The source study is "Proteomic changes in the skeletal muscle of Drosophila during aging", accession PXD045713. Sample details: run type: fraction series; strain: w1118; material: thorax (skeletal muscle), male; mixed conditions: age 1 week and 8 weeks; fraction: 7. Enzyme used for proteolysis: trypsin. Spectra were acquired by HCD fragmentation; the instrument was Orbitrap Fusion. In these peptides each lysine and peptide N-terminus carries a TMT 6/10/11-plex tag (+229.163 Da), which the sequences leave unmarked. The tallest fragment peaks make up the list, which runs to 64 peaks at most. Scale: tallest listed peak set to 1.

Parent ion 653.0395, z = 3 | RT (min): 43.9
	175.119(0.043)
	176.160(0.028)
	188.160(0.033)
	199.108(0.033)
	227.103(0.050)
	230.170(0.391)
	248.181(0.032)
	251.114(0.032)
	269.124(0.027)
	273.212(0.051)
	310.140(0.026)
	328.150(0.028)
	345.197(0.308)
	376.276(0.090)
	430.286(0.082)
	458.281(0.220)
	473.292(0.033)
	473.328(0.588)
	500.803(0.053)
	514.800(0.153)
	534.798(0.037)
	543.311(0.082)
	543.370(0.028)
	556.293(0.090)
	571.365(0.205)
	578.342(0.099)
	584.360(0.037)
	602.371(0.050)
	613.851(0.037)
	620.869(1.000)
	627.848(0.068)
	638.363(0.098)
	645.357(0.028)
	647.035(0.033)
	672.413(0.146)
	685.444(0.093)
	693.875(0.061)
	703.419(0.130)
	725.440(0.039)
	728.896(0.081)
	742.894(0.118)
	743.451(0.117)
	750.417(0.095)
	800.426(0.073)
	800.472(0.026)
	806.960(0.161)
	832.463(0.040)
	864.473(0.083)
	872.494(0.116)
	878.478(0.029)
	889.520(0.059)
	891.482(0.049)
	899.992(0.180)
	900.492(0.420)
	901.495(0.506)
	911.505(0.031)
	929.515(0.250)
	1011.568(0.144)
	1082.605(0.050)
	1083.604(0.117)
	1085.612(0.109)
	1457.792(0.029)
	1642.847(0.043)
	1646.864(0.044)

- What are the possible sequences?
  #1 DIITAERPETEPK: 0.99

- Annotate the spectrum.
  y(1) = 376.28, y(2) = 473.33, y(3) = 602.37, y(4) = 703.42, y(5) = 832.46, y(6) = 929.52, y(7) = 1085.61, y(7)++ = 543.31, y(10)++ = 693.88, y(11)++ = 750.42, y(12)++ = 806.96, b(1) = 345.20, b(2) = 458.28, b(3) = 571.37, b(4) = 672.41, b(5) = 743.45, b(6) = 872.49, b(7)++ = 514.80, b(9)++ = 627.85, b(11)++ = 742.89, y(3)-H2O = 584.36, y(6)-H2O = 911.51, y(7)-NH3++ = 534.80, b(5)-H2O = 725.44, b(7)-NH3 = 1011.57, a(2) = 430.29, a(3) = 543.37, prec-H2O+++ = 647.04, internal PE-CO = 199.11, internal PE = 227.10, internal PET-H2O = 310.14, internal PET = 328.15, cleaved tag = 230.17

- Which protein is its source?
  Neprilysin-2 (Nep2, A0A0B4K692), residues 147 to 159.

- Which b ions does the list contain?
  b1, b2, b3, b4, b5, b6, b7, b9 and b11.

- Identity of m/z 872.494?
  m/z 872.494 is due to b(6), that is, the first 6 residues (DIITAE), charge 1+.

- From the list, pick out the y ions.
  y1, y2, y3, y4, y5, y6, y7, y10, y11 and y12.